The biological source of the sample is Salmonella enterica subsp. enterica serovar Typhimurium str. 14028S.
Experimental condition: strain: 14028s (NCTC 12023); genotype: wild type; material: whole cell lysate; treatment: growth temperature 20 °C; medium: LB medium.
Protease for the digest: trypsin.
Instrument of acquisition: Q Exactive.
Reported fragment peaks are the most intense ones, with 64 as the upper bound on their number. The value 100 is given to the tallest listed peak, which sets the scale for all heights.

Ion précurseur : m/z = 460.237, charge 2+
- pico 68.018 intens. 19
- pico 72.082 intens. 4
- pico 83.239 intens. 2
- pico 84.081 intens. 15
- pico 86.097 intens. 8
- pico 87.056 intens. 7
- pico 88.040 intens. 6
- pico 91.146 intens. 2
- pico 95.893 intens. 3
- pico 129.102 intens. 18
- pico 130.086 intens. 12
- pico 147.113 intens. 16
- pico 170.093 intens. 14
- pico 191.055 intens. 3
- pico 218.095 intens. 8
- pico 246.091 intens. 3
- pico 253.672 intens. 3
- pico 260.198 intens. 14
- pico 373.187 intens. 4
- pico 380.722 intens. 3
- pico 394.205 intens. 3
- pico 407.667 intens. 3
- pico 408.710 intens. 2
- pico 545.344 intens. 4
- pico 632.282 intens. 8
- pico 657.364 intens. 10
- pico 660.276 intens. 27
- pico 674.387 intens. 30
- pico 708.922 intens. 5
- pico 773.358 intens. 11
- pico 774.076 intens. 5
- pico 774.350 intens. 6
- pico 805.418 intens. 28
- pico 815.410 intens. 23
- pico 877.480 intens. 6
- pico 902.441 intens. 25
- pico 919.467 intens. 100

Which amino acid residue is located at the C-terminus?
Lysine, K.

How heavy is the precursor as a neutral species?
M = (m/z − 1.00728) × 2 = 918.459 Da.

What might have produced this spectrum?
NMERELK
Certainty: firm, 99%
Competing matches: -

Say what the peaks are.
imm. K-NH3 (84.08); imm. L/I (86.10); a1 (87.06); y1-H2O (129.10); y1-NH3 (130.09); y1 (147.11); a2 (218.10); b2 (246.09); y2 (260.20); y6-H2O²⁺ (394.21); y4 (545.34); a5 (632.28); y5-NH3 (657.36); b5 (660.28); y5 (674.39); b6 (773.36); y6 (805.42); p (919.47)

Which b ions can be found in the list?
b2, b5 and b6.

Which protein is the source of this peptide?
Trigger factor (tig, P66932, Salmonella typhimurium), residues 273 to 279; the same sequence is also encoded elsewhere (other genes: 4).

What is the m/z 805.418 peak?
m/z 805.418 is assigned as y6, that is, the last 6 residues (MERELK), charge 1+.